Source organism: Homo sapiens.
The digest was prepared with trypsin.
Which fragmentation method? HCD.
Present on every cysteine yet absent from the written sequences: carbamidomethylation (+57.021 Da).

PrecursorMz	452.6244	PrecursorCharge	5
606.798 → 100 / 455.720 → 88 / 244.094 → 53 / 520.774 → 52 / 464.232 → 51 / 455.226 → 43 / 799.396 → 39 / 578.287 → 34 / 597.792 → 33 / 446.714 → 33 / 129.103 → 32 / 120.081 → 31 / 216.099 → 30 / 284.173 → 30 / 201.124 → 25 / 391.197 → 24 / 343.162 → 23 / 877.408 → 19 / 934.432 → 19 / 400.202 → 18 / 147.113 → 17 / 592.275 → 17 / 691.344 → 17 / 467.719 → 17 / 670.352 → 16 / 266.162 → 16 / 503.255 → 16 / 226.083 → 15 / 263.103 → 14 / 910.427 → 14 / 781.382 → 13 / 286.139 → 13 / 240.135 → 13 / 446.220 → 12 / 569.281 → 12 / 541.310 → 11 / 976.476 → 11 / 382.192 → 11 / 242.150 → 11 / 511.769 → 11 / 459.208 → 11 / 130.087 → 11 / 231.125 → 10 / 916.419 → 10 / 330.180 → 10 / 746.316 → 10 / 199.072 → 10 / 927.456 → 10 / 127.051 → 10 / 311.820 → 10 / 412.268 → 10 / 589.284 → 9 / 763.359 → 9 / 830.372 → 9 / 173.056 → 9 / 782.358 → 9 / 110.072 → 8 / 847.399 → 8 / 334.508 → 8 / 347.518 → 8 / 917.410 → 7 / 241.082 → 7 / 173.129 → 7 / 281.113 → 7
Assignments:
| m/z | ion |
|---|---|
| 606.798 | y10(2+) |
| 455.720 | y7-NH3(2+) |
| 244.094 | b2 |
| 520.774 | y8(2+) |
| 464.232 | y7(2+) |
| 455.226 | y7-H2O(2+) |
| 799.396 | y6 |
| 578.287 | y9(2+) |
| 597.792 | y10-H2O(2+) |
| 129.103 | y1-H2O |
| 120.081 | F immonium |
| 216.099 | a2 |
| 284.173 | y2 |
| 201.124 | SI internal |
| 391.197 | y6-H2O(2+) |
| 343.162 | b3 |
| 934.432 | b8 |
| 400.202 | y6(2+) |
| 147.113 | y1 |
| 467.719 | b8(2+) |
| 670.352 | y5 |
| 266.162 | y2-H2O |
| 226.083 | b2-H2O |
| 910.427 | y7-NH3 |
| 781.382 | y6-H2O |
| 286.139 | IGD internal |
| 569.281 | y9-H2O(2+) |
| 541.310 | y4 |
| 242.150 | LQ internal |
| 511.769 | y8-H2O(2+) |
| 459.208 | b8-NH3(2+) |
| 130.087 | y1-NH3 |
| 916.419 | b8-H2O |
| 927.456 | y7 |
| 412.268 | y3 |
| 830.372 | b7-NH3 |
| 173.056 | GD internal |
| 110.072 | H immonium |
| 847.399 | b7 |
| 347.518 | y8(3+) |
| 917.410 | b8-NH3 |
| 173.129 | SI-CO internal |
Suggested sequence: NEVNDKFSIGDLQEEEKHK
P(correct): 99%
PTMs: none
Formula: C96H151N27O36
Monoisotopic mass: 2258.0815 Da
Precursor mass error: +1.8 ppm
Intensity explained: 79%
Backbone bonds with an ion: 14 of 18
Protein's organism: Homo sapiens
Measured neutral mass: 2258.086 Da
Stretches of unproven order: N1-E2, N4-F7